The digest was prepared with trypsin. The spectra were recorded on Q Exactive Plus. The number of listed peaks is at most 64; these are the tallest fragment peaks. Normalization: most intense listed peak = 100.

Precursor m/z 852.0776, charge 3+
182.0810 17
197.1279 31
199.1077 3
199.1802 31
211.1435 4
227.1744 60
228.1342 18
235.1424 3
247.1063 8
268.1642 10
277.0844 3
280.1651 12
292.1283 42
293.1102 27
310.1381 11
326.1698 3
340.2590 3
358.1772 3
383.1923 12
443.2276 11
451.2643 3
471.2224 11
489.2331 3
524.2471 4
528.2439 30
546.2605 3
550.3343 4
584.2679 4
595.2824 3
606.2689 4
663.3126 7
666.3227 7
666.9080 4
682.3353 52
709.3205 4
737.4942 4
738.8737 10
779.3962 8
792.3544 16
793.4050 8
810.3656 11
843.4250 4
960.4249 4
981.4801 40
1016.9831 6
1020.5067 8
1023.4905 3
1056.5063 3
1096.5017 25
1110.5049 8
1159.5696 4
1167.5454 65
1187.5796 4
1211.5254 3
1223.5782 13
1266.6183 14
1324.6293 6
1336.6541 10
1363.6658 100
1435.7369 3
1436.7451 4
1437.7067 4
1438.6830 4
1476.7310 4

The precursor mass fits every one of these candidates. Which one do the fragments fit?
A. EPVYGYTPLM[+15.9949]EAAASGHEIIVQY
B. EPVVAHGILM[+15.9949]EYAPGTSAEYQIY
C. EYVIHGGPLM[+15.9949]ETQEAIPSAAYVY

A; EPVYGYTPLM[+15.9949]EAAASGHEIIVQY. b and y ion matches: 12 for A, 2 for B and 3 for C.

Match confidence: confident, 98%
Labelled peaks:
y1+	182.08
a2+	199.11
y2-H2O+	292.13
y2-NH3+	293.11
y2+	310.14
b3+	326.17
int. PLM[+15.9949]	358.18
b4-H2O+	471.22
b4+	489.23
b5-H2O+	528.24
b5+	546.26
b6+	709.32
b7-H2O+	792.35
b7+	810.37
b18++	960.42
b19++	1016.98
b9+	1020.51
b10+	1167.55
b13+	1438.68